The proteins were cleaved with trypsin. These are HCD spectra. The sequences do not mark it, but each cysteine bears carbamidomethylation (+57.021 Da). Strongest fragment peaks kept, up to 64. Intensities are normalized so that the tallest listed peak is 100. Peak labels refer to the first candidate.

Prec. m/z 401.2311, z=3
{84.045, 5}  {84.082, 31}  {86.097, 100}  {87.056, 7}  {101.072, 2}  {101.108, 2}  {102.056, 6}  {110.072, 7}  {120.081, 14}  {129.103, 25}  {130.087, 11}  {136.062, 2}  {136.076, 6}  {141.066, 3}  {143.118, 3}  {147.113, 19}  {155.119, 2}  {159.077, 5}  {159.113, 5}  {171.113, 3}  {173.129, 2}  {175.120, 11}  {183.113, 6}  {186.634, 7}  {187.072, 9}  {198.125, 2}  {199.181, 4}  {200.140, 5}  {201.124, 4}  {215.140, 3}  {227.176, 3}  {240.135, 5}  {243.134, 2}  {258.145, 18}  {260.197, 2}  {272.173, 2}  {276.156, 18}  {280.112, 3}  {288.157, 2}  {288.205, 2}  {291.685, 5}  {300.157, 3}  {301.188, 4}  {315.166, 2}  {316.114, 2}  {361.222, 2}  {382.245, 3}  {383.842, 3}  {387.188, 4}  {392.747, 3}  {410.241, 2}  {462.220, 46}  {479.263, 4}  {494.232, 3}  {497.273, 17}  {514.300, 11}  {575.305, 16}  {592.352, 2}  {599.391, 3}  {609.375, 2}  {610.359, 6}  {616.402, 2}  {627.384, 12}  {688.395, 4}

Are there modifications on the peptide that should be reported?
Modifications to report: none.

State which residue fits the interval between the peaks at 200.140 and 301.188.
A difference of 101.048 is observed; it matches threonine (T), residue mass 101.048.

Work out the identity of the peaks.
imm(L/I)	86.10
y4	462.22
imm(K-NH3)	84.08
y1-H2O	129.10
y1	147.11
y2-H2O	258.15
y2	276.16
b5-NH3	497.27
y5	575.31
b6	627.38
b5	514.30
y1-NH3	130.09
int GE	187.07
imm(N)	87.06
b2-NH3	183.11
imm(E)	102.06
b6-NH3	610.36
imm(E-H2O)	84.05
int GE-CO	159.08
b2	200.14
y3-H2O	387.19
int LL-CO	199.18
b3	301.19
int TV	201.12
y6	688.40
a6	599.39
int LG	171.11
int LL	227.18
b4-H2O	382.25
int LGE	300.16
int LG-CO	143.12
int TVN	315.17
b6-H2O	609.38
int GEE	316.11
int TV-CO	173.13
a1	101.11
y5²⁺	288.16

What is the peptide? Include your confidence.
1) KATVNLLGEEK (almost certain, 99%)

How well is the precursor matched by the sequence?
Error in ppm: +0.1 (calculated m/z 401.2311).

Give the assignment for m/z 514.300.
m/z 514.300 represents b5, namely the first 5 residues (KATVN), charge 1+.